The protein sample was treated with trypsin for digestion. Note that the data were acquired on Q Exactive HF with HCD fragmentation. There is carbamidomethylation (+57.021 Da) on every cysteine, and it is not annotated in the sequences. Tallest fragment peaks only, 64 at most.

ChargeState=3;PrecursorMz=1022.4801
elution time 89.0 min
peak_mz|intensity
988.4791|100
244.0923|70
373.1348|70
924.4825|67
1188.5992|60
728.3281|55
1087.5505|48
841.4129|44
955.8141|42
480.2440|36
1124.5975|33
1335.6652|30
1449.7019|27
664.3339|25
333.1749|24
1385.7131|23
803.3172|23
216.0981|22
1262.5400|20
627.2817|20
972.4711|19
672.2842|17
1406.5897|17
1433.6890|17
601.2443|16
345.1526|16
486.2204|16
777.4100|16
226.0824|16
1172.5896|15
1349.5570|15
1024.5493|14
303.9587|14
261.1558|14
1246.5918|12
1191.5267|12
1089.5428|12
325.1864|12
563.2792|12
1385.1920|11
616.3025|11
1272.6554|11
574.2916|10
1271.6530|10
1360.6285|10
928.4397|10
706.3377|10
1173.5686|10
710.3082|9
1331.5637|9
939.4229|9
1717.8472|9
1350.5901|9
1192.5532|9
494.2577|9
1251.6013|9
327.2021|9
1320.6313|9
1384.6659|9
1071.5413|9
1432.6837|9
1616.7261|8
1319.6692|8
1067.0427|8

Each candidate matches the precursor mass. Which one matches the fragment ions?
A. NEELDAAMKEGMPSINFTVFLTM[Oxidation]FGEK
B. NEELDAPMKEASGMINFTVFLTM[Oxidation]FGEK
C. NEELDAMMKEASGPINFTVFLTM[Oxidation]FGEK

C: NEELDAMMKEASGPINFTVFLTM[Oxidation]FGEK.

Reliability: 0.99
Fragment annotation:
216.10	a2
226.08	b2-H2O
244.09	b2
325.19	internal PIN
333.17	y3
373.13	b3
480.24	y4
486.22	b4
563.28	y5-CH4SO
601.24	b5
627.28	y5
664.33	y6-CH4SO
672.28	b6
710.31	y6-H2O
728.33	y6
777.41	y7-CH4SO
803.32	b7
841.41	y7
924.48	y8-CH4SO
939.42	b17²⁺
988.48	y8
1087.55	y9
1124.60	y10-CH4SO
1188.60	y10
1262.54	b11
1331.56	b12-H2O
1335.67	y11
1349.56	b12
1385.71	y12-CH4SO
1406.59	b13
1432.68	y12-NH3
1449.70	y12
1616.73	b15